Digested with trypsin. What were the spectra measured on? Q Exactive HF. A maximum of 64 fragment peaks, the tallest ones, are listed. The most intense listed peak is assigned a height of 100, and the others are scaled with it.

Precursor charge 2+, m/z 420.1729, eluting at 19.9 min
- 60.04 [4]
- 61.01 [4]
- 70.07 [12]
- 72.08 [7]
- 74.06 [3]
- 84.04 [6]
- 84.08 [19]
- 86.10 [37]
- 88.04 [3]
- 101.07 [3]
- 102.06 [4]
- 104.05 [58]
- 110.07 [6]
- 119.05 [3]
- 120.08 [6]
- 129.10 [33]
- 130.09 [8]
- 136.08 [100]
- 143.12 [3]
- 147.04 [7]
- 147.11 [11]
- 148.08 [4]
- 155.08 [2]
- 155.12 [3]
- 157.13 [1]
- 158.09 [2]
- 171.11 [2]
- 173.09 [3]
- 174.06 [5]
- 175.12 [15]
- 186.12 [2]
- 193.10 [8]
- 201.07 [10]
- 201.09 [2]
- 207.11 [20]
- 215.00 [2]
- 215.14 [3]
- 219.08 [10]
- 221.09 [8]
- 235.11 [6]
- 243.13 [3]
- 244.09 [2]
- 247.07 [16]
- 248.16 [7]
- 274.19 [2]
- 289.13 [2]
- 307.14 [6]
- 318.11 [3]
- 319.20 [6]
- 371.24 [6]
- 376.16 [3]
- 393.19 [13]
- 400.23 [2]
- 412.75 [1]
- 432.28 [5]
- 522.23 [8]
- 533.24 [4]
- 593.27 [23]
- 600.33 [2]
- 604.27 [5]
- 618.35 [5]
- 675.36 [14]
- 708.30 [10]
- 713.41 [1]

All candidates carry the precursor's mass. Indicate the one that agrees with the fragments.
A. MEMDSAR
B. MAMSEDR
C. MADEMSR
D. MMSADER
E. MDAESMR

Pick E, MDAESMR. Count the b and y ions that match: 2 for A, 2 for B, 5 for C, 3 for D and 7 for E.

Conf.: firm, 99%
Labelled peaks: 60.04 [imm. S] | 84.04 [imm. E-H2O] | 88.04 [imm. D] | 102.06 [imm. E] | 104.05 [imm. M] | 158.09 [y1-NH3+] | 175.12 [y1+] | 219.08 [a2+] | 247.07 [b2+] | 289.13 [y2-NH3+] | 318.11 [b3+] | 376.16 [y3-NH3+] | 393.19 [y3+] | 522.23 [y4+] | 593.27 [y5+] | 708.30 [y6+]
Likely co-fragmented peptide: YGGELATK (2+), giving 147.11 [y1+] | 221.09 [b2+] | 248.16 [y2+] | 319.20 [y3+] | 432.28 [y4+] | 618.35 [y6+] | 675.36 [y7+]